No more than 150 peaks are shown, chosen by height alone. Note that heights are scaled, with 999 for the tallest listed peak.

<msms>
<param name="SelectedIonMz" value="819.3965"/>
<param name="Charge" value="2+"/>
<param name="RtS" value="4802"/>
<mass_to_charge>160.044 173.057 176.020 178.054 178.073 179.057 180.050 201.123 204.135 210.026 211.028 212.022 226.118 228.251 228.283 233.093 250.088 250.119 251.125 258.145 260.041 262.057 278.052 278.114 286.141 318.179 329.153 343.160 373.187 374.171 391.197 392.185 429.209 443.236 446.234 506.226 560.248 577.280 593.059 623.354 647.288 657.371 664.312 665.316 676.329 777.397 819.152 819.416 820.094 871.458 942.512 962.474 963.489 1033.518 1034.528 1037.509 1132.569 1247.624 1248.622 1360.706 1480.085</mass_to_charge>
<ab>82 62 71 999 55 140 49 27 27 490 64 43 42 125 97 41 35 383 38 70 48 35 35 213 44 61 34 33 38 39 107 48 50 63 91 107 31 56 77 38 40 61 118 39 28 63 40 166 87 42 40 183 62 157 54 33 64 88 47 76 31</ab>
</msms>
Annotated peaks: y2 at 204.135 | a2 at 250.119 | b2 at 278.114 | int. DVA at 286.141 | y3 at 318.179 | int. DVAG at 343.160 | b3-H2O at 373.187 | b3-NH3 at 374.171 | b3 at 391.197 | int. YLD at 392.185 | y4-NH3 at 429.209 | y4 at 446.234 | b4 at 506.226 | y5-NH3 at 560.248 | y5 at 577.280 | y6-NH3 at 647.288 | y6 at 664.312 | y6 iso1 at 665.316 | b6 at 676.329 | y7 at 777.397 | y9 at 962.474 | y10 at 1033.518 | y10 iso1 at 1034.528 | y11 at 1132.569 | y12 at 1247.624 | y12 iso1 at 1248.622 | y13 at 1360.706
Call: NYLDVAGQLSMQNGK
ID confidence: 90%
Other possibilities: none close
PTMs: none
Mass error: -5.8 ppm
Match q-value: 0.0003
Residues the ladder does not order: N1-Y2, G7-Q8, G14-K15

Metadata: The biological material was derived from Temnothorax nylanderi. Digestion protease: trypsin. Setup: Q Exactive HF, HCD.